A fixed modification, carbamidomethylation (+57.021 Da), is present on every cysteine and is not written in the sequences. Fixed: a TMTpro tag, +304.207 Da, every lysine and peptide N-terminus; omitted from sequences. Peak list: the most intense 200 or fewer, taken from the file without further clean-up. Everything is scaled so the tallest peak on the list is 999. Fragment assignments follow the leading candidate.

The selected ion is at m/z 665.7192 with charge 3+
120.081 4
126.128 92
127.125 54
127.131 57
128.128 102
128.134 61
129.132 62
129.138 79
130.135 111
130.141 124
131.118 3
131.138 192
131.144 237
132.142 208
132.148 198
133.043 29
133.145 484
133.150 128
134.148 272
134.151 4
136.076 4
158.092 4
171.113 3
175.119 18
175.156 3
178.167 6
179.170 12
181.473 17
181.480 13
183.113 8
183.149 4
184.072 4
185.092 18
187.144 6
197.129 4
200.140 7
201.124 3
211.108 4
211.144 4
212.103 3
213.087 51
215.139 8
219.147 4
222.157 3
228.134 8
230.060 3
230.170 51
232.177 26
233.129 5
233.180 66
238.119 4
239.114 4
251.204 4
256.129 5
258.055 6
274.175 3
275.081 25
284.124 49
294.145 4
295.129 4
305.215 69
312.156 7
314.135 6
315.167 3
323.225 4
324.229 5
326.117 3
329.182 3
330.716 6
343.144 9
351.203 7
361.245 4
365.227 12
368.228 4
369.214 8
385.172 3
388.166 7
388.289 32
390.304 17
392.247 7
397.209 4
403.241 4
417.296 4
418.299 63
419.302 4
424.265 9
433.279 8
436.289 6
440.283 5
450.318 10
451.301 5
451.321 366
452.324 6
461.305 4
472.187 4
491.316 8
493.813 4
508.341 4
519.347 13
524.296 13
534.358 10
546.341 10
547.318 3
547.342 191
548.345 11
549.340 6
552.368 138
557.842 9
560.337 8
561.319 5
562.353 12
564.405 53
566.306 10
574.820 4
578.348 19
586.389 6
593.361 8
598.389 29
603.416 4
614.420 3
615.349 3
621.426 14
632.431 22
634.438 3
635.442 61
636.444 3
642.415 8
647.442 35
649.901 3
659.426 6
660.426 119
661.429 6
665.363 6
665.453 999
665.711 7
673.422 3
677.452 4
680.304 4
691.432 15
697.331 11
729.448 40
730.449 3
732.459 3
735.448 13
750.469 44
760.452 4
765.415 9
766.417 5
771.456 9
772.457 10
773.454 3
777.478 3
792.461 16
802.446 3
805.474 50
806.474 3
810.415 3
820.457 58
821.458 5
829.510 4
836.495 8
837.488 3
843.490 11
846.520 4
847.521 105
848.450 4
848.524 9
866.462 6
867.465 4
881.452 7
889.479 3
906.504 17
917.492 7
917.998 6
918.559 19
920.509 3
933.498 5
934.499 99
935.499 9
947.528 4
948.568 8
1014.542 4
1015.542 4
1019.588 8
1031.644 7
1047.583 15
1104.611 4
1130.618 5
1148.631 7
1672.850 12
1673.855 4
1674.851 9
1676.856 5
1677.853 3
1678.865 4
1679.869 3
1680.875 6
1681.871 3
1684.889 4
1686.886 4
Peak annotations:
451.321: y1 +K
564.405: y2 +L
635.442: y3 +A
750.469: y4 +D
847.521: y5 +P
424.265: y5^2
948.568: y6 +T
418.299: b1 +L
547.342: b2 +E
660.426: b3 +I
820.457: b4 +C
934.499: b5 +N
1047.583: b6 +L
1148.631: b7 +T
732.459: y4-H2O
829.510: y5-H2O
642.415: b3-H2O
802.446: b4-H2O
1130.618: b7-H2O
390.304: a1
519.347: a2
632.431: a3
792.461: a4
906.504: a5
1019.588: a6
185.092: internal-PD-CO
187.144: internal-LT-CO
197.129: internal-LT-H2O
200.140: internal-NL-CO
213.087: internal-PD
215.139: internal-LT
228.134: internal-NL
275.081: internal-CN
284.124: internal-PDA
314.135: internal-TPD
329.182: internal-NLT
385.172: internal-TPDA
388.166: internal-ICN
397.209: internal-PDAL
133.043: immonium C(cam)
305.215: cleaved tag
126.128: tag reporter
127.125: tag reporter
127.131: tag reporter
128.128: tag reporter
128.134: tag reporter
129.132: tag reporter
129.138: tag reporter
130.135: tag reporter
130.141: tag reporter
131.138: tag reporter
131.144: tag reporter
132.142: tag reporter
132.148: tag reporter
133.145: tag reporter
133.150: tag reporter
134.148: tag reporter
134.151: tag reporter
419.302: b1+i
452.324: y1+i
548.345: b2+i
636.444: y3+i
661.429: b3+i
821.458: b4+i
848.524: y5+i
935.499: b5+i
Possible peptides: {"LEICNLTPDALK": 0.99}
Mods: only the fixed ones; Chemical formula: C76[13C]14H153N17[15N]4O26S; Calculated mass: 1994.1367 Da; Mass error: -0.5 ppm; Cleavages seen: 11 of 11; Residues the ladder does not order: none
Looks chimeric with: SVSLNLLQTHFK/3 at m/z 665.73, with b2 491.316, b3 578.348, y2 598.389, b4 691.432, y3 735.448, b5 805.474, y4 836.495, b6 918.559, b7 1031.644

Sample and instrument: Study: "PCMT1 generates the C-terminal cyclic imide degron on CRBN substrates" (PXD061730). Species listed for the study: Homo sapiens and Mus musculus. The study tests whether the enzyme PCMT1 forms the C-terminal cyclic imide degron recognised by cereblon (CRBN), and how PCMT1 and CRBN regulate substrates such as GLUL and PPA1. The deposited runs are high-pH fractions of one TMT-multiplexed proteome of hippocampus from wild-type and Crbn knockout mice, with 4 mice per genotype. Digestion was done with trypsin. For these measurements the instrument was Orbitrap Eclipse and fragmentation was done by HCD.